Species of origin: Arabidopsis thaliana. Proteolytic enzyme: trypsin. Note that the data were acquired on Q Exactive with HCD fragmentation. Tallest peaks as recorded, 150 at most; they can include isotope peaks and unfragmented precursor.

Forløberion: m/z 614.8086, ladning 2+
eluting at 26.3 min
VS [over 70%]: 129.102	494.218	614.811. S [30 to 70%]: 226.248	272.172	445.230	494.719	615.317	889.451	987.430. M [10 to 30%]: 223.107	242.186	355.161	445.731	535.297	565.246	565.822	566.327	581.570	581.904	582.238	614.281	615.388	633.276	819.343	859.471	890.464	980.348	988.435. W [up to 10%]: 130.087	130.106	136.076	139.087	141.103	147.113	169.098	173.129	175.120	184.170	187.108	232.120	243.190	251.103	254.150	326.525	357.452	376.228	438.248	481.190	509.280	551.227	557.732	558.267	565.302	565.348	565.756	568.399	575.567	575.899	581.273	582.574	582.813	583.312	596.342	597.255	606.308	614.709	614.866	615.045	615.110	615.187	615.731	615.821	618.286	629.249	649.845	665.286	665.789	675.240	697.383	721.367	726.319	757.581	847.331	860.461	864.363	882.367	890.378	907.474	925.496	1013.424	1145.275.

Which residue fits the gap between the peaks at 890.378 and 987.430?
The gap comes to 97.052. The residue that fits is proline (P), residue mass 97.053.

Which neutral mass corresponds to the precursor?
1227.603 Da. Working: subtract the proton mass 1.00728 from the m/z, then multiply by 2.

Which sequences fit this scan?
LKPAGEPPS[Phospho]PR
Confidence: 99%

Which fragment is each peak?
175.12  y1
272.17  y2
633.28  y5
819.34  y7
890.38  y8
987.43  y9
494.22  y9^2
558.27  y10^2
242.19  b2
596.34  b6
438.25  y4-98
535.30  y5-98
721.37  y7-98
889.45  y9-98
445.23  y9-98^2
509.28  y10-98^2
859.47  b9-98
565.82  parent-98^2
614.81  parent^2
141.10  PA-28 internal
169.10  PA internal
355.16  PAGE internal
243.19  b2 M+1
445.73  y9-98^2 M+1
494.72  y9^2 M+1
566.33  parent-98^2 M+1
988.44  y9 M+1